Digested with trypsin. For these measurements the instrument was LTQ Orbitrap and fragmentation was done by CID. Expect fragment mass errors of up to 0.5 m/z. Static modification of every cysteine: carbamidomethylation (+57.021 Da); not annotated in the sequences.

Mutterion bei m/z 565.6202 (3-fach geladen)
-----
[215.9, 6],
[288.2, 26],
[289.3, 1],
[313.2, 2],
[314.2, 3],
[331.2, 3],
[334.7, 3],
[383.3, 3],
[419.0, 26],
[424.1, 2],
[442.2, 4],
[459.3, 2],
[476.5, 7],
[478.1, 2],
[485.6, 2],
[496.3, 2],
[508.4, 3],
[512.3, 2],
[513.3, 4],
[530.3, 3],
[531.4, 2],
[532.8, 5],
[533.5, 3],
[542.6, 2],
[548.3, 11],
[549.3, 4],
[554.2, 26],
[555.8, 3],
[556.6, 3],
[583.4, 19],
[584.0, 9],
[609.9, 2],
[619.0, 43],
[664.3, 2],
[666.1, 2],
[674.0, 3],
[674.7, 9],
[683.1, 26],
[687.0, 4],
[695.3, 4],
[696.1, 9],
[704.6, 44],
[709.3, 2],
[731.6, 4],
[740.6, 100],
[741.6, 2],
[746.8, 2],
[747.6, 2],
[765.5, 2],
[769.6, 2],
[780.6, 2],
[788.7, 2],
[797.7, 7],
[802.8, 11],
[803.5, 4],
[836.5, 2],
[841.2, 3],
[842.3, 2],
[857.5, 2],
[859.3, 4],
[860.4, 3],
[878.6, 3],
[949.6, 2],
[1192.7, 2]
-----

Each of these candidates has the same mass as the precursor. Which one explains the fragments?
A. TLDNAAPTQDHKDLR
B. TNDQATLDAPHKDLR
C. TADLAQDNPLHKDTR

B: TNDQATLDAPHKDLR.

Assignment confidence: 99%
Matched peaks: 288.2 (y2), 334.7 (y5++), 836.5 (y7), 419.0 (y7++), 532.8 (y9++), 583.4 (y10++), 619.0 (y11++), 683.1 (y12++), 740.6 (y13++), 215.9 (b2), 331.2 (b3), 530.3 (b5), 859.3 (b8), 704.6 (b13++), 442.2 (b4-NH3), 860.4 (b8 iso1)